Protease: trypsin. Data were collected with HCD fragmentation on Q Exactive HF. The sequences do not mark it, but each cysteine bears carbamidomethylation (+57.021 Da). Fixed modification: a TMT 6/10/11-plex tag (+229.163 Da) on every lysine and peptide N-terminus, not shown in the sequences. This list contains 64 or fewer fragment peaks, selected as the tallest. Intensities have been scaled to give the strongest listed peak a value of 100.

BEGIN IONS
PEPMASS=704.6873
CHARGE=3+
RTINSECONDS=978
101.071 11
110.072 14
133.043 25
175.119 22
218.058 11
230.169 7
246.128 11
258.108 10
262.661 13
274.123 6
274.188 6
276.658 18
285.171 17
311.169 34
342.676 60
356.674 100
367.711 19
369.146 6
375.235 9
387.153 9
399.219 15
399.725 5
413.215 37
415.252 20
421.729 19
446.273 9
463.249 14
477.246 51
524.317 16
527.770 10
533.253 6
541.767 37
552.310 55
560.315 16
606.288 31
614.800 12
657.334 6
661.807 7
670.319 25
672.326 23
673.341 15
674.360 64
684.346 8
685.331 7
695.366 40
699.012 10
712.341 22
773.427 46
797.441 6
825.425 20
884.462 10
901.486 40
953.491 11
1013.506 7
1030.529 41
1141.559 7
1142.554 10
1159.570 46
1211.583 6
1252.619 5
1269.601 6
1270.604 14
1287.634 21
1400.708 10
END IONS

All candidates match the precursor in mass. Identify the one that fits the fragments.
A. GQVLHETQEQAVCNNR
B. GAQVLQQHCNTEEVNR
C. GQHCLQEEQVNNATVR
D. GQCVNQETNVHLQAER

Result: C, GQHCLQEEQVNNATVR. Matched b and y ions per candidate: 2 for A, 1 for B, 24 for C and 3 for D.

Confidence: 99%
Peak annotations: [(356.67, "b4^2"), (674.36, "y6"), (552.31, "b3"), (477.25, "b6^2"), (773.43, "y7"), (1159.57, "y10"), (1030.53, "y9"), (901.49, "y8"), (541.77, "b7^2"), (413.22, "b5^2"), (606.29, "b8^2"), (670.32, "b9^2"), (133.04, "immonium C(cam)"), (712.34, "b4"), (175.12, "y1"), (1287.63, "y11"), (825.43, "b5"), (415.25, "b2"), (276.66, "b3^2"), (524.32, "a3"), (560.32, "y5"), (1270.60, "y11-NH3"), (110.07, "immonium H"), (953.49, "b6"), (101.07, "immonium Q"), (246.13, "int. CL-CO"), (699.01, "prec-NH3^3"), (258.11, "int. QE"), (1400.71, "y12"), (884.46, "y8-NH3"), (1142.55, "y10-NH3"), (446.27, "y4"), (375.24, "y3"), (387.15, "int. QEE"), (684.35, "a4"), (661.81, "b9-NH3^2"), (1013.51, "y9-NH3"), (1141.56, "y10-H2O"), (230.17, "intact tag"), (657.33, "y6-NH3"), (274.12, "int. CL"), (274.19, "y2"), (533.25, "b7-NH3^2")]